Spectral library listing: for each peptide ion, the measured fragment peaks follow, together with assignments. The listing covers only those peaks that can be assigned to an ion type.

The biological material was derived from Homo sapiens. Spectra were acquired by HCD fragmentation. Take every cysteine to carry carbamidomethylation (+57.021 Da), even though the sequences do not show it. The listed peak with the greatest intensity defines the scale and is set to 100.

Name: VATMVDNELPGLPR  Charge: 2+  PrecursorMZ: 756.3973
143.1180 | 4% a2;
171.1127 | 8% b2;
173.0913 | 2% int AT;
175.1189 | 9% y1;
203.1208 | 6% int MV-CO;
205.1005 | 9% int TM-CO;
231.1165 | 2% int MV;
233.0946 | 7% int TM;
254.1487 | 14% b3-H2O;
255.1461 | 9% y2-NH3;
272.1687 | 27% y2;
314.1541 | 2% int TMV-H2O;
332.1622 | 2% int TMV;
385.1884 | 4% b4-H2O;
385.2574 | 2% y3;
403.1997 | 3% b4;
442.2764 | 5% y4;
539.3301 | 100% y5;
652.4117 | 33% y6;
781.4594 | 6% y7;
843.3551 | 2% b8-NH3;
895.5002 | 21% y8;
1010.5255 | 35% y9;
1109.5948 | 22% y10
Estimated probability: 0.99

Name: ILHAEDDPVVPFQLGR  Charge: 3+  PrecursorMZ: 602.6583
110.0723 | 4% imm(H);
120.0819 | 5% imm(F);
158.0935 | 1% y1-NH3;
169.1346 | 4% int PV-CO;
175.1197 | 5% y1;
197.1291 | 2% int PV;
209.1039 | 2% int HA;
217.1345 | 16% int PF-CO;
232.1411 | 2% y2;
245.1303 | 7% int PF;
251.1508 | 1% int LH;
276.1349 | 1% int FQ;
345.2258 | 5% y3;
359.2071 | 29% y6++;
364.2363 | 5% b3;
373.1898 | 8% int PFQ;
397.6864 | 1% b7++;
408.7429 | 2% y7++;
435.2730 | 2% b4;
446.2163 | 6% b8++;
453.1751 | 1% int HAED;
455.2741 | 4% y4-H2O;
456.2598 | 2% y4-NH3;
473.2859 | 19% y4;
495.7494 | 2% b9++;
564.3193 | 2% b5;
620.3542 | 24% y5;
679.3413 | 4% b6;
700.3803 | 2% y6-NH3;
717.4069 | 100% y6;
776.3605 | 10% b7-H2O;
794.3709 | 22% b7;
816.4759 | 9% y7;
891.4250 | 12% b8;
990.4926 | 18% b9;
1089.5524 | 2% b10
Estimated probability: 0.99

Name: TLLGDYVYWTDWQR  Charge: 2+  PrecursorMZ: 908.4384
136.0762 | 13% imm(Y);
143.1183 | 3% int LG-CO;
171.1131 | 3% int LG;
175.1193 | 12% y1;
187.1442 | 55% a2;
199.1808 | 5% int LL-CO;
215.1389 | 48% b2;
227.1759 | 4% int LL;
263.1404 | 4% int YV;
286.1415 | 11% int LGD;
303.1785 | 9% y2;
328.2232 | 5% b3;
336.1204 | 5% int GDY;
399.2257 | 3% int LLGD;
435.1873 | 5% int GDYV;
482.2588 | 3% b5-H2O;
489.2575 | 19% y3;
500.2790 | 4% b5;
604.2856 | 15% y4;
635.3364 | 3% a6;
645.3273 | 3% b6-H2O;
663.3412 | 4% b6;
705.3335 | 26% y5;
744.3939 | 3% b7-H2O;
891.4072 | 41% y6;
1036.4716 | 4% y7-H2O;
1054.4736 | 100% y7;
1153.5394 | 30% y8;
1316.6001 | 22% y9;
1431.6342 | 9% y10;
1488.6515 | 32% y11;
1601.7347 | 11% y12
Estimated probability: 0.99

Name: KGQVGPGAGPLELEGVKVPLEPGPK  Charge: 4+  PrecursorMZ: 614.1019
127.0876 | 11% int GP-CO;
129.1032 | 37% y1-H2O;
130.0870 | 3% y1-NH3;
147.1139 | 4% y1;
155.0826 | 13% int GP;
183.1505 | 22% int PL-CO;
186.0891 | 3% int GQ;
186.1248 | 3% b2;
187.0726 | 3% int EG;
197.1300 | 4% int VP;
211.1457 | 13% int PL;
212.1041 | 3% int GPG;
215.1403 | 8% int LE-CO;
225.1243 | 4% int LE-H2O;
226.1204 | 3% int PGA;
226.1562 | 10% y2-H2O;
228.1356 | 3% int QV;
243.1335 | 9% int LE;
244.1670 | 14% y2;
283.1422 | 7% int GPGA;
283.1784 | 3% y3-H2O;
285.1946 | 3% int GVK;
297.1555 | 4% b3-NH3;
300.1577 | 3% int LEG;
301.1895 | 7% y3;
311.1735 | 3% int VGPG;
314.1843 | 5% b3;
340.1905 | 18% int PLE;
369.2143 | 6% y7++;
380.2320 | 6% y4-H2O;
384.2631 | 6% int GVKV;
396.2288 | 4% b4-NH3;
398.2428 | 99% y4;
413.2536 | 7% b4;
439.2614 | 3% int VPLE;
452.2655 | 5% b5-H2O;
453.2724 | 6% int PLEL;
470.2752 | 16% b5;
494.2647 | 3% int PLEPG;
509.2738 | 6% y5-H2O;
510.2570 | 5% y5-NH3;
527.2856 | 6% y5;
582.3171 | 4% int PLELE;
606.3409 | 9% b7-H2O;
607.3240 | 5% b7-NH3;
624.3516 | 31% b7;
639.3380 | 5% int PLELEG;
640.3658 | 6% y6;
677.3769 | 3% b8-H2O;
678.3665 | 4% b8-NH3;
681.9085 | 3% y13++;
695.3875 | 16% b8;
719.4177 | 4% y7-H2O;
734.3998 | 8% b9-H2O;
737.4241 | 100% y7;
746.4304 | 5% y14++;
746.9278 | 7% y14++ iso1;
752.4097 | 31% b9;
802.9725 | 5% y15++;
836.4929 | 18% y8;
851.5016 | 3% y16++;
851.9988 | 5% y16++ iso1;
947.5668 | 3% y9-NH3;
962.5472 | 3% b11;
964.5883 | 15% y9;
1063.6490 | 3% y10;
1120.6761 | 7% y11;
1249.7246 | 3% y12
Estimated probability: 0.99

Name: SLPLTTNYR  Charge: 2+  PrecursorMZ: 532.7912
112.0874 | 1% imm(R-NH3);
136.0761 | 4% imm(Y);
158.0923 | 2% y1-NH3;
173.1288 | 54% a2;
175.1195 | 6% y1;
183.1495 | 57% int LP-CO;
201.1237 | 12% b2;
211.1444 | 29% int LP;
215.1396 | 1% int LT;
294.1829 | 2% int PLT-H2O;
298.1759 | 3% b3;
312.1919 | 5% int PLT;
321.1559 | 1% y2-NH3;
338.1823 | 3% y2;
375.2007 | 2% y6-H2O++;
423.7279 | 26% y7-H2O++;
432.7329 | 62% y7++;
452.2249 | 5% y3;
553.2737 | 17% y4;
636.3137 | 2% y5-H2O;
637.3004 | 2% y5-NH3;
654.3213 | 100% y5;
749.3951 | 5% y6-H2O;
767.4055 | 38% y6;
846.4465 | 2% y7-H2O;
847.4359 | 2% y7-NH3;
864.4583 | 57% y7
Estimated probability: 0.99